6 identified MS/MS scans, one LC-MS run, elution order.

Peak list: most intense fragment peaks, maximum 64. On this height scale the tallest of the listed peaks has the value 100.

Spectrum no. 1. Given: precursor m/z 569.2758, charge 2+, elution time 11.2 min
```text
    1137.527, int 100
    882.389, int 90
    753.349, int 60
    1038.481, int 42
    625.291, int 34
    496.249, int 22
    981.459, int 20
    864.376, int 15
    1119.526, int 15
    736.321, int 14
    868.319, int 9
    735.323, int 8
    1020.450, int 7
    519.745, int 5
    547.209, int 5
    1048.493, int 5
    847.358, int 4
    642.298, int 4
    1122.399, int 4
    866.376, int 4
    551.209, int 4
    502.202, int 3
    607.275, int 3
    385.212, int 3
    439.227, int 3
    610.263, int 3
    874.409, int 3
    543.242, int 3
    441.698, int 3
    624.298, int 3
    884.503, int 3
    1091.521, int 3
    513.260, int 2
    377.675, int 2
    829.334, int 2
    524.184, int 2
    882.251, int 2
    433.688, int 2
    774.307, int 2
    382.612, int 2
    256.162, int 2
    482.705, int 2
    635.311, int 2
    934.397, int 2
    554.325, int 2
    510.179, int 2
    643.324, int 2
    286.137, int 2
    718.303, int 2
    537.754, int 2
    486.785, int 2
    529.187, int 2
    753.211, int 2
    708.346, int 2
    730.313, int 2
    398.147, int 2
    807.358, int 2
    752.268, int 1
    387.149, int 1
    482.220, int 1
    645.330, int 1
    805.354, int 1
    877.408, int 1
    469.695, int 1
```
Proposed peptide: VGVEQEGTYR, very high
Modifications: none; Bonds covered: 7 of 9; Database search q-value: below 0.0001; Source protein: 1,4-alpha-glucan-branching enzyme (PDIGIT_LOCUS4141, A0A9W4U7Z1); Protein's organism: Periconia digitata
Peaks accounted for:
882.389	y7+
753.349	y6+
1038.481	y9+
625.291	y5+
496.249	y4+
981.459	y8+
864.376	y7-H2O+
736.321	y6-NH3+
519.745	y9++
642.298	b6+
607.275	y5-H2O+
385.212	b4+
439.227	y3+
441.698	y7++
624.298	b6-H2O+
513.260	b5+
256.162	b3+
286.137	int. GVE
387.149	int. EQE

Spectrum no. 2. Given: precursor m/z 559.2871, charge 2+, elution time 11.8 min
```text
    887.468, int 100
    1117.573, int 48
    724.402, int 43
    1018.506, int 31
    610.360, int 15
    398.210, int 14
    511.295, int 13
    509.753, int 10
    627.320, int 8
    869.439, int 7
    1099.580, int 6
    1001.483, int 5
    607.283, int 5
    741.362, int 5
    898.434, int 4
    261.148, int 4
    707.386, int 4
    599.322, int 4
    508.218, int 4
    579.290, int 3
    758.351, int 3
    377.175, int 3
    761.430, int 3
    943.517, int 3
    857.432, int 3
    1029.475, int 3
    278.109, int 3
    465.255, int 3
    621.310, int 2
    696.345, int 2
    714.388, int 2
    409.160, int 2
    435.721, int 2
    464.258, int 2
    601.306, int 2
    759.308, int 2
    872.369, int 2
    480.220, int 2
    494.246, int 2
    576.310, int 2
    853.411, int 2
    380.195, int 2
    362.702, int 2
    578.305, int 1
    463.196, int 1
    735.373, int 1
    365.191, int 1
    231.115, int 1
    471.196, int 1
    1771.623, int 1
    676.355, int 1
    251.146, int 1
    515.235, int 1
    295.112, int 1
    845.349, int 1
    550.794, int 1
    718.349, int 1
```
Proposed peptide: VMYNVIHNK, very high
Modifications: none; Bonds covered: 7 of 8; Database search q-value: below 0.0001; Source protein: UDP-galactopyranose mutase (PDIGIT_LOCUS7641, A0A9W4XN45); Protein's organism: Periconia digitata
Peaks accounted for:
887.468	y7+
1117.573	precursor+
724.402	y6+
1018.506	y8+
610.360	y5+
398.210	y3+
511.295	y4+
509.753	y8++
1001.483	y8-NH3+
607.283	b5+
261.148	y2+
707.386	y6-NH3+
508.218	b4+
579.290	a5+
377.175	int. YNV
857.432	b7+
278.109	int. YN
435.721	y7-NH3++
464.258	int. NVIH
480.220	a4+
362.702	y6++
365.191	int. IHN
231.115	b2+
251.146	int. IH

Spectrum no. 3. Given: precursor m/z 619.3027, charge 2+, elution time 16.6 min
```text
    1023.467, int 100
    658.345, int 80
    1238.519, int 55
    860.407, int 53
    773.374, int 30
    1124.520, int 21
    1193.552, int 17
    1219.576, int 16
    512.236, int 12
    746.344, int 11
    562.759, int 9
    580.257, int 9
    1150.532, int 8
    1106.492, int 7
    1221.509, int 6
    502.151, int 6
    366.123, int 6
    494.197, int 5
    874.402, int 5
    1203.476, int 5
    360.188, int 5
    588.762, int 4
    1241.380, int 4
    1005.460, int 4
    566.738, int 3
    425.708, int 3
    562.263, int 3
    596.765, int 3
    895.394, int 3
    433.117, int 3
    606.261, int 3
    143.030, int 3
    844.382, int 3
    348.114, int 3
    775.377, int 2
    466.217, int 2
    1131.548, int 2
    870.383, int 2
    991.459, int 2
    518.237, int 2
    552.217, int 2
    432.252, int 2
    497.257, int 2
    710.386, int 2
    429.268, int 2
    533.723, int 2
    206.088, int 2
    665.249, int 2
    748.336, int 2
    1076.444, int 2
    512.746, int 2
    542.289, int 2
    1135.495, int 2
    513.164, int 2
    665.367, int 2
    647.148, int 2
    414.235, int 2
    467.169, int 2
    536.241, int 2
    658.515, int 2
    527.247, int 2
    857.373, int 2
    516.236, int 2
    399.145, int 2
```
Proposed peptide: ITYSDPEGVTR, very high
Modifications: none; Bonds covered: 6 of 10; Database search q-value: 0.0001; Source protein: Nudix hydrolase domain-containing protein (PDIGIT_LOCUS10423, A0A9W4XX93); Protein's organism: Periconia digitata
Peaks accounted for:
1023.467	y9+
658.345	y6+
860.407	y8+
773.374	y7+
1124.520	y10+
512.236	y9++
562.759	y10++
580.257	b5+
1106.492	y10-H2O+
360.188	b3-H2O+
1005.460	y9-H2O+
432.252	y4+
399.145	int. DPEG

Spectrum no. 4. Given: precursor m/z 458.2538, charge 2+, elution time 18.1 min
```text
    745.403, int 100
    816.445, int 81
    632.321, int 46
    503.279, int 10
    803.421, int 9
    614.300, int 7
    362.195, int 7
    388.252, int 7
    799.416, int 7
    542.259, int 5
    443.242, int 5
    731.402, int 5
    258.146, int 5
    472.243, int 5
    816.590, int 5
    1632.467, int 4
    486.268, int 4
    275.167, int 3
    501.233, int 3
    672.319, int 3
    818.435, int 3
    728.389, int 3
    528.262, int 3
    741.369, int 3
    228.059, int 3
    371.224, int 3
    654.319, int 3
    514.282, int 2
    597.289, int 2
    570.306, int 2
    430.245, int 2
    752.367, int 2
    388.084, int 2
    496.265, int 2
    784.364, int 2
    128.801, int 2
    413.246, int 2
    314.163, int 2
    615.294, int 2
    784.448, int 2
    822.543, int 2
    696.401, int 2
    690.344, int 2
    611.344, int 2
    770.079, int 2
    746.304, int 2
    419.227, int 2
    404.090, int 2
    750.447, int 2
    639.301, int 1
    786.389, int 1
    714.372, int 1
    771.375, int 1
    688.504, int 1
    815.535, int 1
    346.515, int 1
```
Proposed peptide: VALEDLQK, very high
Modifications: none; Bonds covered: 6 of 7; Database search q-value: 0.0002; Source protein: Heme peroxidase (PDIGIT_LOCUS1311, A0A9W4U2M6); Protein's organism: Periconia digitata
Peaks accounted for:
745.403	y6+
816.445	y7+
632.321	y5+
503.279	y4+
388.252	y3+
799.416	y7-NH3+
258.146	y2-NH3+
275.167	y2+
528.262	b5+
371.224	y3-NH3+
615.294	y5-NH3+

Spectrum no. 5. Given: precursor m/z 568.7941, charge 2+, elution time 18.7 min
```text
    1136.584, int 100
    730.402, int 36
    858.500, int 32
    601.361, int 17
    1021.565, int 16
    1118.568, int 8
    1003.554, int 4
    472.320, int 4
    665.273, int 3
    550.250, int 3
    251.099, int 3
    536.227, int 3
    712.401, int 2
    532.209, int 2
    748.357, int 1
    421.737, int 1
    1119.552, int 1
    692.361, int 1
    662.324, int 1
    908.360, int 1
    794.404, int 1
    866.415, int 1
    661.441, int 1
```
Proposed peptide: DYKEELLAR, very high
Modifications: none; Bonds covered: 5 of 8; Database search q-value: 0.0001; Source protein: Acetyl-CoA carboxylase (PDIGIT_LOCUS14236, A0A9W4UQD9); Protein's organism: Periconia digitata
Peaks accounted for:
1136.584	precursor+
730.402	y6+
858.500	y7+
601.361	y5+
1021.565	y8+
1003.554	y8-H2O+
472.320	y4+
665.273	b5+
550.250	int. YKEE
251.099	a2+
536.227	b4+
712.401	y6-H2O+

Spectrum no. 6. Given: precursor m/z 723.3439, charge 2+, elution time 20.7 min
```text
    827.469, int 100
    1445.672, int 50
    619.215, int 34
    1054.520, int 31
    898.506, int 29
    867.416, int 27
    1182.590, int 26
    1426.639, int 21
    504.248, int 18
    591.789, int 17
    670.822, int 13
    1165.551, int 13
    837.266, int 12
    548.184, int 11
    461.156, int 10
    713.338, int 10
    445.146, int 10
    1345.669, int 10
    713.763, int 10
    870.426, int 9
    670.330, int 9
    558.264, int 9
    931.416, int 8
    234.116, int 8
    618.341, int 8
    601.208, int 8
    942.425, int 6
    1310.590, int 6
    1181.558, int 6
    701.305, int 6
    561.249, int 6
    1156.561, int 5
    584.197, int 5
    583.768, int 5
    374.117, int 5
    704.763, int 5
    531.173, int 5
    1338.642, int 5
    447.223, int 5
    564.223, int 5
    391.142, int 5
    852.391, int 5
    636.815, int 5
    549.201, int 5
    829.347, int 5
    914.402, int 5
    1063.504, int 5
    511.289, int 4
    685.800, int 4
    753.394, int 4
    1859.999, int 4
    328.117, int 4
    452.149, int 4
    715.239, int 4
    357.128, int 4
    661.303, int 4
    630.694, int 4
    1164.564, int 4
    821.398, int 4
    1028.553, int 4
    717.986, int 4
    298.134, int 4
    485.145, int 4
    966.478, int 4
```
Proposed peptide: SSDEEAPLLGGSAGR, high
Modifications: none; Bonds covered: 5 of 14; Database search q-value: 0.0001; Source protein: DUF1275 domain protein (PDIGIT_LOCUS6682, A0A9W4XIX4); Protein's organism: Periconia digitata
Peaks accounted for:
827.469	y9+
1445.672	precursor+
619.215	b6+
898.506	y10+
504.248	y6+
670.822	y14-H2O++
548.184	b5+
601.208	b6-H2O+
942.425	b9+
374.117	int. DEE
447.223	y5+
829.347	b8+

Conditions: The sample was taken from Periconia digitata. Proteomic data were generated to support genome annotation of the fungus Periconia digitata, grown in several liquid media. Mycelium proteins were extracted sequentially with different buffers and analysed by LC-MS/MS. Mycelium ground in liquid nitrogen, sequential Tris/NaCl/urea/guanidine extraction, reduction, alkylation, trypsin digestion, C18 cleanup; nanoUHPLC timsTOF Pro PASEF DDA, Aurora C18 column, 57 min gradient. Recorded for this sample: strain: Y3 (CNCM I-4278); material: mycelium. The peptides result from digestion with trypsin. Measurements were performed with timsTOF Pro as the instrument.